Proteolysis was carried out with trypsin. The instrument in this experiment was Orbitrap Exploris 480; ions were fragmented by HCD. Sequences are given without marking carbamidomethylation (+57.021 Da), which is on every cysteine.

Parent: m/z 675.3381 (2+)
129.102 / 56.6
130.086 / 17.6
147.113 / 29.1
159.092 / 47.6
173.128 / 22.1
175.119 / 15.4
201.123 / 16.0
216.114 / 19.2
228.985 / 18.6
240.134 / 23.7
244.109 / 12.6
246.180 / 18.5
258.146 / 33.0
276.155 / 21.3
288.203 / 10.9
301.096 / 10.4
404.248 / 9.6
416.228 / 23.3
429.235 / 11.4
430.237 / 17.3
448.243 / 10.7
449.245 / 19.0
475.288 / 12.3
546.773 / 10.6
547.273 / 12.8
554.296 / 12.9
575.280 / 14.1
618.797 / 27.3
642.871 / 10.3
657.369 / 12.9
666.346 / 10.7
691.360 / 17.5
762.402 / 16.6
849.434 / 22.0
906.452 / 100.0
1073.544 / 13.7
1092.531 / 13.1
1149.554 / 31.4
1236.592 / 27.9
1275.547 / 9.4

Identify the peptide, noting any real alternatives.
ISGWGSASEAKEK 99%

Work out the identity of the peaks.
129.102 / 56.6 [y1-H2O]
130.086 / 17.6 [y1-NH3]
147.113 / 29.1 [y1]
159.092 / 47.6 [immonium W]
173.128 / 22.1 [a2]
175.119 / 15.4 [n/a]
201.123 / 16.0 [b2]
216.114 / 19.2 [int(GW-CO)]
228.985 / 18.6 [n/a]
240.134 / 23.7 [b3-H2O]
244.109 / 12.6 [int(GW)]
246.180 / 18.5 [n/a]
258.146 / 33.0 [b3]
276.155 / 21.3 [y2]
288.203 / 10.9 [n/a]
301.096 / 10.4 [n/a]
404.248 / 9.6 [y3]
416.228 / 23.3 [n/a]
429.235 / 11.4 [n/a]
430.237 / 17.3 [n/a]
448.243 / 10.7 [n/a]
449.245 / 19.0 [n/a]
475.288 / 12.3 [y4]
546.773 / 10.6 [y10++]
547.273 / 12.8 [y10++ 13C]
554.296 / 12.9 [n/a]
575.280 / 14.1 [y11++]
618.797 / 27.3 [y12++]
642.871 / 10.3 [n/a]
657.369 / 12.9 [n/a]
666.346 / 10.7 [n/a]
691.360 / 17.5 [y6]
762.402 / 16.6 [y7]
849.434 / 22.0 [y8]
906.452 / 100.0 [y9]
1073.544 / 13.7 [n/a]
1092.531 / 13.1 [y10]
1149.554 / 31.4 [y11]
1236.592 / 27.9 [y12]
1275.547 / 9.4 [n/a]

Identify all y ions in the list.
y1, y2, y3, y4, y6, y7, y8, y9, y10, y11 and y12.

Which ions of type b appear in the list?
b2 and b3.